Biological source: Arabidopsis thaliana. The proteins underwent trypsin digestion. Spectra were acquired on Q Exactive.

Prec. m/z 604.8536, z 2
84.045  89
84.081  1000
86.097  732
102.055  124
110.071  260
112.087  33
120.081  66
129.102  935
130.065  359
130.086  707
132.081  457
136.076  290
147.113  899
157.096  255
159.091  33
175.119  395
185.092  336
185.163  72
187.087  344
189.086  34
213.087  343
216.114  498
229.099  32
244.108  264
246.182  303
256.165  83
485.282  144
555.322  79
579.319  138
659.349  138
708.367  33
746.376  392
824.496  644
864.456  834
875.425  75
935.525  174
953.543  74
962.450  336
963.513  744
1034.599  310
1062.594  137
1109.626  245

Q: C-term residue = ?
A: Lysine, i.e. K.

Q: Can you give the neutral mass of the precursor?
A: In daltons, 1207.693, from (m/z − 1.00728) × 2.

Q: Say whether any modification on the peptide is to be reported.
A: No, none to report.

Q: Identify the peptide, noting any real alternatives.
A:
1. VGVEPRPEVVK [confident, 99%]

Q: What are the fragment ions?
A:
84.081 → imm. K-NH3
129.102 → a2
147.113 → y1
864.456 → b8
963.513 → b9
130.086 → y1-NH3
824.496 → y7
1034.599 → y9-H2O
246.182 → y2
157.096 → b2
1109.626 → y10
935.525 → y8-H2O
1062.594 → b10
102.055 → imm. E
84.045 → imm. E-H2O
256.165 → b3
555.322 → y10++
953.543 → y8
112.087 → imm. R-NH3